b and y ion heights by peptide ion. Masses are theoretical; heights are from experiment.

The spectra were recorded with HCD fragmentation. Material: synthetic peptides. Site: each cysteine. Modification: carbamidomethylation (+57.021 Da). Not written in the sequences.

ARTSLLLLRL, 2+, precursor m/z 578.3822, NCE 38
132.102 (rel. 100) y1
228.146 (rel. 19) b2
288.203 (rel. 15) y2
401.287 (rel. 20) y3
512.835 (rel. 35) b9++
514.371 (rel. 38) y4
529.309 (rel. 23) b5
627.455 (rel. 44) y5
642.393 (rel. 73) b6
740.539 (rel. 18) y6
755.477 (rel. 73) b7
827.571 (rel. 38) y7
868.561 (rel. 34) b8
928.619 (rel. 55) y8

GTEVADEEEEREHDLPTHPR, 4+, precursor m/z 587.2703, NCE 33
159.076 (rel. 34) b2
175.119 (rel. 19) y1
272.172 (rel. 13) y2
288.119 (rel. 29) b3
304.169 (rel. 30) y5++
591.943 (rel. 16) y14+++
607.331 (rel. 100) y5
629.326 (rel. 14) y10++
630.286 (rel. 47) y15+++
653.965 (rel. 99) y16+++
686.987 (rel. 36) y17+++
720.415 (rel. 46) y6
724.654 (rel. 18) b19+++
730.002 (rel. 23) y18+++
758.369 (rel. 36) y12++
822.890 (rel. 30) y13++
835.442 (rel. 23) y7
887.411 (rel. 22) y14++
944.925 (rel. 20) y15++
980.443 (rel. 53) y16++

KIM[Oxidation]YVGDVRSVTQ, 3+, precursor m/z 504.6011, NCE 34
147.076 (rel. 100) y1
195.114 (rel. 1) b3++
242.186 (rel. 7) b2
248.124 (rel. 21) y2
326.180 (rel. 1) b5++
389.222 (rel. 12) b3
539.789 (rel. 10) b9++
552.285 (rel. 22) b4
562.291 (rel. 1) y10++
583.305 (rel. 20) b10++
590.326 (rel. 7) y5
632.840 (rel. 22) b11++
651.353 (rel. 12) b5
683.363 (rel. 18) b12++
689.394 (rel. 6) y6
708.375 (rel. 2) b6
804.421 (rel. 3) y7
823.402 (rel. 17) b7
861.442 (rel. 7) y8
922.470 (rel. 1) b8
960.511 (rel. 1) y9

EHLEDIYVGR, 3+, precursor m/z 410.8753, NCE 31
166.108 (rel. 3) y3++
175.119 (rel. 33) y1
232.140 (rel. 45) y2
247.640 (rel. 4) y4++
267.109 (rel. 41) b2
331.209 (rel. 100) y3
380.193 (rel. 24) b3
494.272 (rel. 82) y4
509.235 (rel. 6) b4
607.356 (rel. 2) y5
624.262 (rel. 53) b5
737.346 (rel. 20) b6

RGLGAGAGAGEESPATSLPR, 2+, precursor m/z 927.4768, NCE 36
175.119 (rel. 54) y1
272.172 (rel. 90) y2
385.256 (rel. 13) y3
449.230 (rel. 15) b11++
472.288 (rel. 22) y4
557.268 (rel. 14) b13++
583.331 (rel. 21) b7
605.794 (rel. 16) b14++
640.353 (rel. 19) b8
641.313 (rel. 18) b15++
711.390 (rel. 34) b9
741.425 (rel. 34) y7
768.411 (rel. 18) b10
828.457 (rel. 88) y8
897.454 (rel. 84) b11
957.500 (rel. 38) y9
1026.496 (rel. 98) b12
1086.543 (rel. 16) y10
1113.528 (rel. 100) b13
1143.564 (rel. 21) y11
1214.601 (rel. 13) y12
1271.623 (rel. 32) y13
1281.618 (rel. 26) b15
1382.666 (rel. 12) b16
1399.681 (rel. 27) y15
1469.698 (rel. 23) b17
1470.718 (rel. 22) y16
1582.782 (rel. 42) b18
1679.835 (rel. 16) b19
1697.845 (rel. 49) y19

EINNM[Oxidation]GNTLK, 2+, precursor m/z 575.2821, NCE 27
147.113 (rel. 40) y1
243.134 (rel. 23) b2
260.197 (rel. 20) y2
340.176 (rel. 3) y6++
357.177 (rel. 5) b3
361.245 (rel. 23) y3
397.197 (rel. 13) y7++
454.219 (rel. 58) y8++
471.220 (rel. 2) b4
475.287 (rel. 9) y4
510.761 (rel. 10) y9++
532.309 (rel. 77) y5
618.255 (rel. 4) b5
679.344 (rel. 38) y6
789.320 (rel. 1) b7
793.387 (rel. 44) y7
907.430 (rel. 100) y8
1003.451 (rel. 1) b9
1020.514 (rel. 1) y9

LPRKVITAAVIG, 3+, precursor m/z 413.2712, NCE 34
189.123 (rel. 56) y2
211.144 (rel. 11) b2
297.708 (rel. 4) b5++
354.250 (rel. 5) b6++
404.774 (rel. 10) b7++
436.284 (rel. 2) y9++
440.292 (rel. 46) b8++
475.811 (rel. 100) b9++
495.340 (rel. 4) b4
525.345 (rel. 17) b10++
594.409 (rel. 28) b5
707.493 (rel. 30) b6
808.540 (rel. 9) b7
879.577 (rel. 14) b8
950.615 (rel. 50) b9
1049.683 (rel. 6) b10

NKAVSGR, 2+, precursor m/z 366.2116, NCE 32
175.119 (rel. 17) y1
232.140 (rel. 3) y2
243.145 (rel. 7) b2
309.190 (rel. 7) y6++
314.182 (rel. 36) b3
319.172 (rel. 16) y3
418.241 (rel. 51) y4
489.278 (rel. 100) y5
500.283 (rel. 2) b5
617.373 (rel. 2) y6

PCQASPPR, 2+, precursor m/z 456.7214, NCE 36
175.119 (rel. 48) y1
258.091 (rel. 35) b2
272.172 (rel. 39) y2
369.224 (rel. 33) y3
386.149 (rel. 7) b3
456.257 (rel. 58) y4
527.294 (rel. 69) y5
655.352 (rel. 100) y6
815.383 (rel. 74) y7

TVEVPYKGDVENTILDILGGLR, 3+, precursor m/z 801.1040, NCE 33
175.119 (rel. 8) y1
201.123 (rel. 63) b2
288.203 (rel. 3) y2
330.166 (rel. 68) b3
345.224 (rel. 7) y3
402.246 (rel. 42) y4
429.234 (rel. 22) b4
515.330 (rel. 37) y5
628.414 (rel. 30) y6
666.328 (rel. 4) b12++
716.851 (rel. 14) b13++
743.441 (rel. 60) y7
856.525 (rel. 100) y8
856.981 (rel. 6) y16++
969.609 (rel. 24) y9
987.039 (rel. 38) y18++
1036.573 (rel. 9) y19++
1057.554 (rel. 13) b20++
1070.657 (rel. 6) y10
1088.562 (rel. 9) b10
1184.700 (rel. 8) y11
1217.605 (rel. 8) b11
1331.648 (rel. 5) b12
1584.859 (rel. 8) y15

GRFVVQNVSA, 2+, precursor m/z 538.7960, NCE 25
177.087 (rel. 80) y2
276.155 (rel. 6) y3
280.171 (rel. 1) b5++
344.200 (rel. 11) b6++
361.198 (rel. 1) b3
390.198 (rel. 3) y4
401.222 (rel. 62) b7++
450.756 (rel. 56) b8++
460.267 (rel. 12) b4
494.272 (rel. 42) b9++
518.257 (rel. 5) y5
559.335 (rel. 24) b5
617.325 (rel. 2) y6
687.394 (rel. 33) b6
801.437 (rel. 93) b7
900.505 (rel. 100) b8
987.537 (rel. 2) b9